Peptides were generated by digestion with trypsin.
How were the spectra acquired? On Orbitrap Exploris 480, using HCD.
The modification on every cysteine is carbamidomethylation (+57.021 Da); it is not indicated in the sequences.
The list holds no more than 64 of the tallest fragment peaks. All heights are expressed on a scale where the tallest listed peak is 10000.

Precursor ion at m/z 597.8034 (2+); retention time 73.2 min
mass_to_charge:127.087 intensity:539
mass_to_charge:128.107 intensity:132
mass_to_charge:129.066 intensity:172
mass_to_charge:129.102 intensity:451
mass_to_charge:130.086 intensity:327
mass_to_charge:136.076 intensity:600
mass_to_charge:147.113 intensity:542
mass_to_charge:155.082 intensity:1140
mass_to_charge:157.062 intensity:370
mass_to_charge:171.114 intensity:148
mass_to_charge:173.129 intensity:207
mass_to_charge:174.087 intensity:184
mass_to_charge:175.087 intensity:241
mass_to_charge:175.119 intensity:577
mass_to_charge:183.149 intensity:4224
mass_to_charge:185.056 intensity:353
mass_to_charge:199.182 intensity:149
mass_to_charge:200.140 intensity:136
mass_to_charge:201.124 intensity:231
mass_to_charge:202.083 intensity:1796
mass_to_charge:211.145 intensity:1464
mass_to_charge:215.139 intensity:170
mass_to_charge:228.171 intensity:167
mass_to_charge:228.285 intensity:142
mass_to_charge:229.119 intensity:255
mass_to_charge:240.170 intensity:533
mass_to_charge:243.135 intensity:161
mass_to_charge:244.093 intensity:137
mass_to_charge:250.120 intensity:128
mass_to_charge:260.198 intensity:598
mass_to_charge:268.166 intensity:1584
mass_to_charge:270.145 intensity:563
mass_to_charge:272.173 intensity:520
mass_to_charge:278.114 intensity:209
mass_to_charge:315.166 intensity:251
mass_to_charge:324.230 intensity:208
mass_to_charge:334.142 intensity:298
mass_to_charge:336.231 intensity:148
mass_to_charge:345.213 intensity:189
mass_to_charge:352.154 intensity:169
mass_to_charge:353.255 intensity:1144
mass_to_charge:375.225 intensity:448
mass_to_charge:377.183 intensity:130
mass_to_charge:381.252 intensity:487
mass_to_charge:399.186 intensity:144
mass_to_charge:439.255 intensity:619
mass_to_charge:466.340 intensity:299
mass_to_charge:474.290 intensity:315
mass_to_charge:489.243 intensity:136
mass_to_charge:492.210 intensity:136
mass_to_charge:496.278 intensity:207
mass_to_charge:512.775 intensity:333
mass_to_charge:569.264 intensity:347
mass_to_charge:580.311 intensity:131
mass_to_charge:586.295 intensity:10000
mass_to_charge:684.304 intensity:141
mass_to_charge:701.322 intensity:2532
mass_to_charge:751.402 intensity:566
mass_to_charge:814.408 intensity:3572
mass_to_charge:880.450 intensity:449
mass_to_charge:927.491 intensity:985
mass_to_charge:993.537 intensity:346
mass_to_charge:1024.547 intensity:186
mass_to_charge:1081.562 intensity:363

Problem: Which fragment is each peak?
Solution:
129.10  y1-H2O
130.09  y1-NH3
136.08  immonium Y
147.11  y1
174.09  a2
185.06  b2-NH3
202.08  b2
260.20  y2
315.17  b3
375.23  y3
474.29  y4
751.40  y6
880.45  y7
993.54  y8

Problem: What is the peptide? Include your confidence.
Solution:
1) SNLENYVDIK	very strong

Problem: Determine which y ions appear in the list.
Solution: y1, y2, y3, y4, y6, y7 and y8.

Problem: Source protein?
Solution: Apolipophorins (A0A8R2AHC4), residues 1331 to 1340 (other genes whose proteins hold it: 2).

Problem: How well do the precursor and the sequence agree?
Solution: The theoretical value, m/z 597.8037, yields a relative error of -0.5 ppm.